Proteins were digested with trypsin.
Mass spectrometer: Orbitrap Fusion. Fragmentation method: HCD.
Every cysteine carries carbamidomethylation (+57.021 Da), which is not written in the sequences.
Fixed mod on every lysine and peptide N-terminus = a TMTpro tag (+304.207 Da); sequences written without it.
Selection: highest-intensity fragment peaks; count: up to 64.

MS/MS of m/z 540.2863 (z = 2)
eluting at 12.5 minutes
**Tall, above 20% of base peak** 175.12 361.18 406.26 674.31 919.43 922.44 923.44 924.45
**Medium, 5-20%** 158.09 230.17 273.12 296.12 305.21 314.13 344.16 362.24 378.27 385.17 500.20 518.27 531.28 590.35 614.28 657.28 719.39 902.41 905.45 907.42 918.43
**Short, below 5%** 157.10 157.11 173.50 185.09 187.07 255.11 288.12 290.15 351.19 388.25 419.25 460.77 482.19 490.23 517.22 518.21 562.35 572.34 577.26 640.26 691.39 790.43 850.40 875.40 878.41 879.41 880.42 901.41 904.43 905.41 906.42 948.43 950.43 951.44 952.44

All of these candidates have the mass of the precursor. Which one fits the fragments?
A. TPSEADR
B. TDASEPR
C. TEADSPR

Candidate A: TPSEADR. For the b and y ions, the match counts are 11 for A, 4 for B and 4 for C.

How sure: secure
Fragment annotation: 157.10 -> internal PS-CO, 157.11 -> y1-H2O, 158.09 -> y1-NH3, 175.12 -> y1, 185.09 -> internal PS, 187.07 -> internal AD, 273.12 -> y2-NH3, 288.12 -> internal SEA, 290.15 -> y2, 296.12 -> internal PSE-H2O, 305.21 -> tag ion, 314.13 -> internal PSE, 344.16 -> y3-NH3, 361.18 -> y3, 378.27 -> a1, 385.17 -> internal PSEA, 406.26 -> b1, 490.23 -> y4, 500.20 -> internal PSEAD, 531.28 -> p-H2O++, 562.35 -> a3, 572.34 -> b3-H2O, 577.26 -> y5, 590.35 -> b3, 657.28 -> y6-NH3, 674.31 -> y6, 691.39 -> a4, 719.39 -> b4, 790.43 -> b5, 905.45 -> b6